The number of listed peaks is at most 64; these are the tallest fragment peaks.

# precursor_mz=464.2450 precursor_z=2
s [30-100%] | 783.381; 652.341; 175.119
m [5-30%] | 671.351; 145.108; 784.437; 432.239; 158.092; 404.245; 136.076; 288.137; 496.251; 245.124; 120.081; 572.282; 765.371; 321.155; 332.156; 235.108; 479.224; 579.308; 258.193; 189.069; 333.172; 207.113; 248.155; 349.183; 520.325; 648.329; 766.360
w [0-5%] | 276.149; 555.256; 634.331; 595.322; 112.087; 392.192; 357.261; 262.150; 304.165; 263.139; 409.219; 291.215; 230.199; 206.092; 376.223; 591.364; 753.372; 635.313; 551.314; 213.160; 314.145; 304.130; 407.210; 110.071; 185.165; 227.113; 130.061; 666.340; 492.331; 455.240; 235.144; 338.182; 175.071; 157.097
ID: [+144.1021]-MGVFSSR
ID confidence: 0.99
Modifications: an iTRAQ 4-plex tag on the N-terminus; Formula: C37[13C]3H66N11[15N]O11S; Calculated monoisotopic mass: 926.4766 Da; Bond coverage: 6 of 6; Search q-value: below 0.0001; Protein: Dolichyl-phosphate beta-glucosyltransferase (Alg5, Q9DB25); Protein positions: 149-155; Neutral mass: 926.475 Da
Peak labels:
m/z 652.341: y(6)
m/z 175.119: y(1)
m/z 145.108: intact tag
m/z 432.239: b(3)
m/z 158.092: y(1)-NH3
m/z 404.245: a(3)
m/z 496.251: y(4)
m/z 245.124: y(2)-NH3
m/z 120.081: immonium F
m/z 332.156: y(3)-NH3
m/z 235.108: int(FS)
m/z 479.224: y(4)-NH3
m/z 579.308: b(4)
m/z 333.172: b(2)
m/z 207.113: int(FS-CO)
m/z 248.155: a(1)
m/z 349.183: y(3)
m/z 648.329: b(5)-H2O
m/z 276.149: b(1)
m/z 634.331: y(6)-H2O
m/z 595.322: y(5)
m/z 112.087: immonium R-NH3
m/z 262.150: y(2)
m/z 304.165: int(GVF)
m/z 753.372: b(6)
m/z 635.313: y(6)-NH3
m/z 551.314: a(4)
m/z 666.340: b(5)
m/z 455.240: precursor-H2O^2
m/z 175.071: int(SS)
m/z 157.097: int(GV)

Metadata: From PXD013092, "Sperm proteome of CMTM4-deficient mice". Species sampled: Mus musculus. Experimental condition: material: sperm; itraq mix: Cmtm4 knockout and wild type. Digestion enzyme: trypsin. The instrument in this experiment was Q Exactive.